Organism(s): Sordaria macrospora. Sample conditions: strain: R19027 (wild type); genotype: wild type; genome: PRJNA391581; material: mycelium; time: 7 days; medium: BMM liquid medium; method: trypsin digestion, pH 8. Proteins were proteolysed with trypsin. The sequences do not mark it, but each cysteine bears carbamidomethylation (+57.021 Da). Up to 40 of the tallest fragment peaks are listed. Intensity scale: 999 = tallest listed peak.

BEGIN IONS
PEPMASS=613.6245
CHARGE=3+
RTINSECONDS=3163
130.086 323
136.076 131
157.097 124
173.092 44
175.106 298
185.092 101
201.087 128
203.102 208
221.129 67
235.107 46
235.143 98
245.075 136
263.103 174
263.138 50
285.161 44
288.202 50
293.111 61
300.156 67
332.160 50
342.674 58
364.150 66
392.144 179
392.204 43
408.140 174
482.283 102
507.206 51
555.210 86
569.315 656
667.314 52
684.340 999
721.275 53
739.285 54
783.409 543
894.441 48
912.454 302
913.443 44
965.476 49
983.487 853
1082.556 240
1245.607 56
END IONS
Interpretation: TTFDEYVAEVN[+0.9840]SGHLR, almost certain
Mods: deamidation on N11
Error: +1.9 ppm
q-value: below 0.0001
Protein's organism: Sordaria macrospora
Precursor neutral mass: 1837.852 Da
Fragment annotation: imm(Y) = 136.08, int(AE-CO) = 173.09, a2+ = 175.11, b2-H2O+ = 185.09, int(AE) = 201.09, b2+ = 203.10, int(FD-CO) = 235.11, int(YV-CO) = 235.14, int(DE) = 245.08, int(FD) = 263.10, int(YV) = 263.14, y5++ = 285.16, y2+ = 288.20, int(EY) = 293.11, int(VAE) = 300.16, b3-H2O+ = 332.16, y6++ = 342.67, int(TFD) = 364.15, int(FDE) = 392.14, y7++ = 392.20, int(DEY) = 408.14, y4+ = 482.28, int(DEYV) = 507.21, int(FDEY) = 555.21, y5+ = 569.32, y6-NH3+ = 667.31, y6+ = 684.34, b6-H2O+ = 739.29, y7+ = 783.41, y8-H2O+ = 894.44, y8+ = 912.45, y9-H2O+ = 965.48, y9+ = 983.49, y10+ = 1082.56, y11+ = 1245.61